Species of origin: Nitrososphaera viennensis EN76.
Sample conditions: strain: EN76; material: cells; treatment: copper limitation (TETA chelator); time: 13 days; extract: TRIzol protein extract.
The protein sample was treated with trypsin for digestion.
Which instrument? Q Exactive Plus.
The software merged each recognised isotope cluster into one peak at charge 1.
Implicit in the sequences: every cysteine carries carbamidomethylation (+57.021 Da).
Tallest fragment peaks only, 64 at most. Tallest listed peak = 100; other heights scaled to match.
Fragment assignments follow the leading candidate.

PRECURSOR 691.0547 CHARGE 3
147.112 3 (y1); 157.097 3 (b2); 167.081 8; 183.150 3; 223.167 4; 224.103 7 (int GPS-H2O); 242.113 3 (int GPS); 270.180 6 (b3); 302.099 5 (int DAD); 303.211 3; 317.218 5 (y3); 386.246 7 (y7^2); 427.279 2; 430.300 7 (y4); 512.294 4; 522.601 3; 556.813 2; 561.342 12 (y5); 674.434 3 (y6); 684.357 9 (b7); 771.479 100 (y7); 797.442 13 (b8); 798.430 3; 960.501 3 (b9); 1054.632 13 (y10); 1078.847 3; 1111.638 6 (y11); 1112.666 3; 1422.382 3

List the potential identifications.
VGLLDADIYGPSVPLMLGLK
Match probability: 99%

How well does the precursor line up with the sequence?
The calculated m/z equals 691.0551; accordingly, the error equals -0.6 ppm.

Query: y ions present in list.
y1, y3, y4, y5, y6, y7, y10 and y11.

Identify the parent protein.
Iron-sulfur cluster carrier protein (NVIE_003770, A0A060HCV6), residues 128 to 147.

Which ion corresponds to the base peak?
The signal at m/z 771.479 is annotated y7: the last 7 residues (PLMLGLK), charge 1+.